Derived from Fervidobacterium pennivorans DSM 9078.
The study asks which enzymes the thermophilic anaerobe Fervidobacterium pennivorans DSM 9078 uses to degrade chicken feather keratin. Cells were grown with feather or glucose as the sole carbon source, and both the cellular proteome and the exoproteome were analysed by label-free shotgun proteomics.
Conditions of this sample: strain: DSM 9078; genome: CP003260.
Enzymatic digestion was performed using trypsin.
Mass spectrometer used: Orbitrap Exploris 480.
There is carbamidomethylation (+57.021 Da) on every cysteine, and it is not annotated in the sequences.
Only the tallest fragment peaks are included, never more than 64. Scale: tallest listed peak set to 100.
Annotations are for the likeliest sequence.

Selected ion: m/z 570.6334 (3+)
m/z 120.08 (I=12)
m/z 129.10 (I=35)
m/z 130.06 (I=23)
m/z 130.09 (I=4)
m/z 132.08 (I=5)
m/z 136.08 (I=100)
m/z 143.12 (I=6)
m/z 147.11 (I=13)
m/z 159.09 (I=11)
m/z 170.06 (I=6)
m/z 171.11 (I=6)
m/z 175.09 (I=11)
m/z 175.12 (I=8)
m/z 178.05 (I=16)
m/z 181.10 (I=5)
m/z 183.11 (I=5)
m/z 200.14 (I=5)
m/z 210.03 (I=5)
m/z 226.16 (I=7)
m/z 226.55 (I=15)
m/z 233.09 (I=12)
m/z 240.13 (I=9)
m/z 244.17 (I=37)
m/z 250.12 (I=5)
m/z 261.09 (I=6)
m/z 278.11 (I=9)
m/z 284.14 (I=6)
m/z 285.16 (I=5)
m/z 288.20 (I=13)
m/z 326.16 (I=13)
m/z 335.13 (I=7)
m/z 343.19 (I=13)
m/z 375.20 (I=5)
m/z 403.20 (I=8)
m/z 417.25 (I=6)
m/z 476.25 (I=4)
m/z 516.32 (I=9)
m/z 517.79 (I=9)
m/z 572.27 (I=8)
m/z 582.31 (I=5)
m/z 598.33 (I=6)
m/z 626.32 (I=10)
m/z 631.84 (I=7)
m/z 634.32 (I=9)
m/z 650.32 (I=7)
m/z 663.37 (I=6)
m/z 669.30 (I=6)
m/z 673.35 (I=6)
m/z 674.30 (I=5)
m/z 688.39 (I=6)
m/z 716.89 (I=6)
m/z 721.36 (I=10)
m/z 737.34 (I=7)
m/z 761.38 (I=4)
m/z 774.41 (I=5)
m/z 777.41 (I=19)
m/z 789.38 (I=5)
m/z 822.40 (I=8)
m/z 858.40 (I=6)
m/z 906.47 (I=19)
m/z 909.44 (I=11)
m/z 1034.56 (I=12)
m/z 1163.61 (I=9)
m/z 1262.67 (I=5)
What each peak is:
- y1, 175.12
- y2, 288.20
- y3, 417.25
- y4, 516.32
- y7, 906.47
- y8, 1034.56
- y8++, 517.79
- y9, 1163.61
- y9++, 582.31
- y10, 1262.67
- y10++, 631.84
- y12++, 716.89
- b2, 278.11
- b3, 335.13
- b2-NH3, 261.09
- a2, 250.12
- internal NGI, 285.16
- imm(F), 120.08
- imm(Y), 136.08
Sequence: YNGIVEKENFVEIR [0.99]
Mass error: -0.0 ppm; Protein: Phosphoesterase (MutT family) (Ferpe_1972, H9UES7); Protein positions: 160-173; Observed mass: 1708.878 Da; Residues whose order the peaks leave open: Y1-N2, E8-F10